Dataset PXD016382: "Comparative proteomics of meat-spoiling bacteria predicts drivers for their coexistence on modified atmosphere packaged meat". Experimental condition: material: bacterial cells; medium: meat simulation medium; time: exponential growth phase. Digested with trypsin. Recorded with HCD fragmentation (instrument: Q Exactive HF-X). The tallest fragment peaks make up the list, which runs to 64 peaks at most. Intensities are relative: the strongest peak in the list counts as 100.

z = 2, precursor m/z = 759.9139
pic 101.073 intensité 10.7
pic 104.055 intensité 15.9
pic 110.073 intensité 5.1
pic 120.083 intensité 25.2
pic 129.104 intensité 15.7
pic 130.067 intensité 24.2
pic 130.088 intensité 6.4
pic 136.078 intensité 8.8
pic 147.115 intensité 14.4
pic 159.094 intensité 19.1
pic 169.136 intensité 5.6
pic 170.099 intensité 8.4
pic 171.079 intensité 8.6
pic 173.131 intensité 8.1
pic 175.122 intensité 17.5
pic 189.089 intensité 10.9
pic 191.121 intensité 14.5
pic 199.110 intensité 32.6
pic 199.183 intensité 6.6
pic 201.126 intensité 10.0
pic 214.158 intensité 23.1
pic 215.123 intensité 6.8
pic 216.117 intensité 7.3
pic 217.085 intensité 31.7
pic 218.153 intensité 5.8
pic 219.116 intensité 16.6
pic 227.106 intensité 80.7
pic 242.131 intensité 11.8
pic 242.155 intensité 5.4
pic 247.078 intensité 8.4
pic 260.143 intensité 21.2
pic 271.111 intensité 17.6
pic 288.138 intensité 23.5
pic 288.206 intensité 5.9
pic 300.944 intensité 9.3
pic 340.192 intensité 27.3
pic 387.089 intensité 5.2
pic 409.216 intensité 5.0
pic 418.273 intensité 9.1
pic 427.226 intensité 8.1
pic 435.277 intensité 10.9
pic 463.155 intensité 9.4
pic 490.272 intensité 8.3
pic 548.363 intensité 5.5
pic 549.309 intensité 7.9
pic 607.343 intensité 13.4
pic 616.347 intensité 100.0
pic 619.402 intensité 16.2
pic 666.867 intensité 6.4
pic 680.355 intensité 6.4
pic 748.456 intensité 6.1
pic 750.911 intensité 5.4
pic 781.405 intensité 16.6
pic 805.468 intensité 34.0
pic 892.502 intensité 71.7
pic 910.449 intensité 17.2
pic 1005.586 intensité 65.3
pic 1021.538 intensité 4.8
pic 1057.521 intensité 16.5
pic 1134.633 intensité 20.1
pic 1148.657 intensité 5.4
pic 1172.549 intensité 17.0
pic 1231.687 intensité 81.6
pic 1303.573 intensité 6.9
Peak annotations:
616.347: y11++
1231.687: y11+
227.106: internal-PE
892.502: y8+
1005.586: y9+
805.468: y7+
199.110: internal-TP
340.192: internal-PEL
120.083: immonium F
288.138: b2+
260.143: a2+
1134.633: y10+
159.094: immonium W
175.122: y1+
619.402: y5+
607.343: y11-H2O++
435.277: y3+
201.126: internal-LS
427.226: internal-PELS
173.131: internal-LS-CO
666.867: y12++
288.206: y2+
548.363: y4+
750.911: precursor-H2O++
Match: WTPELSGEALFIR
Certainty: 0.99
Mods: none; Theoretical neutral mass: 1517.7878 Da; Error: +16.7 ppm; Share of listed intensity explained: 62%; Bonds covered: 11 of 12; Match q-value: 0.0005
Another precursor seems to contribute: TDMDFETMMSLAK [z=2] - y1+ 147.115, b2+ 217.085, y2+ 218.153, y4+ 418.273, b4+ 463.155, y6+ 680.355, y7+ 781.405, y8+ 910.449, y9+ 1057.521, y10+ 1172.549